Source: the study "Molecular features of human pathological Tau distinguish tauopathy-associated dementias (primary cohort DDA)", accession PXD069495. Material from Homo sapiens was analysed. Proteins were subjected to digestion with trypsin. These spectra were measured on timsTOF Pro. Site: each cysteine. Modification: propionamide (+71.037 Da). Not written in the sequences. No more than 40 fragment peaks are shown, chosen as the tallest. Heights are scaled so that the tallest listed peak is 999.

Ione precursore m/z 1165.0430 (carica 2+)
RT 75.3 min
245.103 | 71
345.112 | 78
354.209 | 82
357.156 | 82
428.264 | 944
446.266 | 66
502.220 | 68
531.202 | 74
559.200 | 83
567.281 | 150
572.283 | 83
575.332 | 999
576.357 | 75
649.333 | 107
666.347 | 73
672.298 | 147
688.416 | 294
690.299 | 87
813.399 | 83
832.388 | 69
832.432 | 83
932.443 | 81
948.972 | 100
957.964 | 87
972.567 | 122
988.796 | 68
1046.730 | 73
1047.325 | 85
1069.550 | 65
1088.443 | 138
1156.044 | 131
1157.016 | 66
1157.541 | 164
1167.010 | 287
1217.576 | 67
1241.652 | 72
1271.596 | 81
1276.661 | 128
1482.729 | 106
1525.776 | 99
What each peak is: y4 (428.264); y5 (575.332); y6 (688.416); y9 (972.567); y14 (1525.776); y18++ (948.972); b7 (690.299); b6-H2O (559.200); prec-H2O++ (1156.044)
Interpretation: ESTDGSINSYSSEGNLIFPGVR (confidence 90%)
Share of listed intensity explained: 49% | From protein: Regulating synaptic membrane exocytosis protein 1 (RIMS1, Q86UR5) | Residues: 1488-1509 | Species: Homo sapiens